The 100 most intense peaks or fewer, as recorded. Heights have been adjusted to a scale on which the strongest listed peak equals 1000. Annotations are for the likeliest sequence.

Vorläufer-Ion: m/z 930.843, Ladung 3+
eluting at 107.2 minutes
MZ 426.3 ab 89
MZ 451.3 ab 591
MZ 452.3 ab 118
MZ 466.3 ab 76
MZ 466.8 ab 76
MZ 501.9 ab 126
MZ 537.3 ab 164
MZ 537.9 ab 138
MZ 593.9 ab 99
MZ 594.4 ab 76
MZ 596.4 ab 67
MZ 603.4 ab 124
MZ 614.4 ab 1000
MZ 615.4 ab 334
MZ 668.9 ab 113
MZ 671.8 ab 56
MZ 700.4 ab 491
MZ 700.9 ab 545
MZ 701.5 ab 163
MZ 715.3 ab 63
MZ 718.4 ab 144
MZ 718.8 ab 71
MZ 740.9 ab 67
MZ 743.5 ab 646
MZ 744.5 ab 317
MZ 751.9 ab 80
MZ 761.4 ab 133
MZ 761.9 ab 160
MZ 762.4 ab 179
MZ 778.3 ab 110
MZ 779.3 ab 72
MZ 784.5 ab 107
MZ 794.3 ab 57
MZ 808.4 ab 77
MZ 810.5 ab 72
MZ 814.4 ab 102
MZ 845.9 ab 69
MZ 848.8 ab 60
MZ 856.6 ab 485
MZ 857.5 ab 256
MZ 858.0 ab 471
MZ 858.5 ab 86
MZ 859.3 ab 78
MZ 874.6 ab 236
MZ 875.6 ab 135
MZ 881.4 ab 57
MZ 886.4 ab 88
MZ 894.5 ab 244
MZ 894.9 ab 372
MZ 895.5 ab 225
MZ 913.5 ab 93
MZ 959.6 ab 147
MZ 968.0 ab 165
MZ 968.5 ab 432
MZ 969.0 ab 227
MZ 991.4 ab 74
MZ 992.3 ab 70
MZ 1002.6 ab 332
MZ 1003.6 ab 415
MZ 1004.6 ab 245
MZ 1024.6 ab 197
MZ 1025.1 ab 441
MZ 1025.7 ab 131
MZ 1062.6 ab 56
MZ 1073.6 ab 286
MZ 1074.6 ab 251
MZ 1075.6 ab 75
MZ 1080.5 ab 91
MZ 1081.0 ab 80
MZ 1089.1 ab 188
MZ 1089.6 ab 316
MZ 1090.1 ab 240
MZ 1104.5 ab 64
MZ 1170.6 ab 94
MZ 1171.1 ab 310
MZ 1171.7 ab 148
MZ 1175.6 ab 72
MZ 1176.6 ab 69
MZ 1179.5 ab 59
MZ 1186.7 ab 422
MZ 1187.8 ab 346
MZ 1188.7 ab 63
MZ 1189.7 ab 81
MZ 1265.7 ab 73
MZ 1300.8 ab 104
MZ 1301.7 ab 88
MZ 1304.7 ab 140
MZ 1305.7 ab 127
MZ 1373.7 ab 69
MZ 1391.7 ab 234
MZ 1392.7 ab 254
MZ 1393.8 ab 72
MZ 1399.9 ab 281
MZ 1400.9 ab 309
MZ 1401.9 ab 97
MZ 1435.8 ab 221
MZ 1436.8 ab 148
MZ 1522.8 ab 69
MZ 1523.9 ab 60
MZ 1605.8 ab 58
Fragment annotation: y1 451.3, y1+i 452.3, b10^2 593.9, y2-H2O 596.4, b3 603.4, y2 614.4, y2+i 615.4, b12^2 700.4, y3 743.5, y3+i 744.5, b5 761.4, y4 856.6, b6 874.6, b6+i 875.6, b16^2 894.5, b7-H2O 913.5, b17^2 968.5, b8 1002.6, y5 1003.6, y5+i 1004.6, b18^2 1024.6, b9 1073.6, y6 1074.6, y6+i 1075.6, b19^2 1089.6, b20^2 1170.6, y7-H2O 1171.7, b10 or y20^2 1186.7, y7 1189.7, b11 1300.8, b11+i 1301.7, y8 1304.7, y8+i 1305.7, y9-H2O 1373.7, y9 1391.7, y9+i 1392.7, b12 1399.9, b12+i 1400.9
Peptide: (+304.21)-NALSALGAALNVSDDAFLEYK(+304.21)
Est. probability: 99%
Share of listed intensity explained: 54% | Bonds covered: 16 of 20 | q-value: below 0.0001 | Protein: Putative membrane protein (KY5_2045, A0A291Q6F1) | Protein positions: 148-168 | Species: Streptomyces formicae | Observed mass: 2789.507 Da

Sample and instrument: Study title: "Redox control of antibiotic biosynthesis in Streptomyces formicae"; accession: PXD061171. The analysed material came from Streptomyces formicae. Experimental condition: material: whole-cell biomass; medium: SFM agar; time: 5 days growth. The digesting enzyme was trypsin. Spectra from Orbitrap Eclipse, fragmentation method CID. MS2 resolution: low (0.5 m/z tolerance).